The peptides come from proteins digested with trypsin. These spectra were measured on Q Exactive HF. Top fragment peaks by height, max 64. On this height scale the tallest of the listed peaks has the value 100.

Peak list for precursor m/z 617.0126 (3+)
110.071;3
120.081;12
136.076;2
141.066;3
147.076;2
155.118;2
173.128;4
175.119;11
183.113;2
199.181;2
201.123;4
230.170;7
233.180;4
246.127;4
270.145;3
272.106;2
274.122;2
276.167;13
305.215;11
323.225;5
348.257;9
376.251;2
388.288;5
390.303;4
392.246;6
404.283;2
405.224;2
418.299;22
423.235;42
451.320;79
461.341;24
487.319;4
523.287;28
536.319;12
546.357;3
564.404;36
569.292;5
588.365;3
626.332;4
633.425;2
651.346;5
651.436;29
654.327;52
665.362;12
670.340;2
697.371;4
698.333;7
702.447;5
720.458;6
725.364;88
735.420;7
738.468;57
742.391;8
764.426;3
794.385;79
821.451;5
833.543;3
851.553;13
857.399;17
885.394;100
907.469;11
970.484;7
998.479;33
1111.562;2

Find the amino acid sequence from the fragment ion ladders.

Since the precursor at m/z 617.0126 has charge 3+, its neutral mass is 1848.016 Da.

y ions: C-terminus first, starting mass water plus a proton (19.018):
y1 451.320: +432.302 = K(+304.21)
y2 564.404: +113.084 = L/I
y3 651.436: +87.032 = S
y4 738.468: +87.032 = S
y5 851.553: +113.085 = L/I
The whole peptide (MH+) lies 997.47 above the last y ion, matching an open gap

b ladder as read from the N-terminus, with a proton (1.007) as the base:
b1 392.246: +391.239 = S with the terminal +304.21
b2 523.287: +131.041 = M
b3 654.327: +131.040 = M
b4 725.364: +71.037 = A
b5 885.394: +160.030 = C(+57.02)
b6 998.479: +113.085 = L/I
b7 1111.562: +113.083 = L/I

matched_peptide = (+304.21)-SMMAC(+57.02)LLSSLK(+304.21); calculated_mass = 1848.017 Da. The mass differences alone cannot distinguish L from I.

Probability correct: 99%
Peak assignments:
* 173.128 = int LS-CO
* 183.113 = int LS-H2O
* 201.123 = int LS
* 246.127 = int C(+57.02)L-CO
* 274.122 = int C(+57.02)L
* 305.215 = tag ion
* 392.246 = b_1
* 451.320 = y_1
* 523.287 = b_2
* 564.404 = y_2
* 626.332 = a_3
* 633.425 = y_3-H2O
* 651.436 = y_3
* 654.327 = b_3
* 697.371 = a_4
* 720.458 = y_4-H2O
* 725.364 = b_4
* 738.468 = y_4
* 833.543 = y_5-H2O
* 851.553 = y_5
* 857.399 = a_5
* 885.394 = b_5
* 970.484 = a_6
* 998.479 = b_6
* 1111.562 = b_7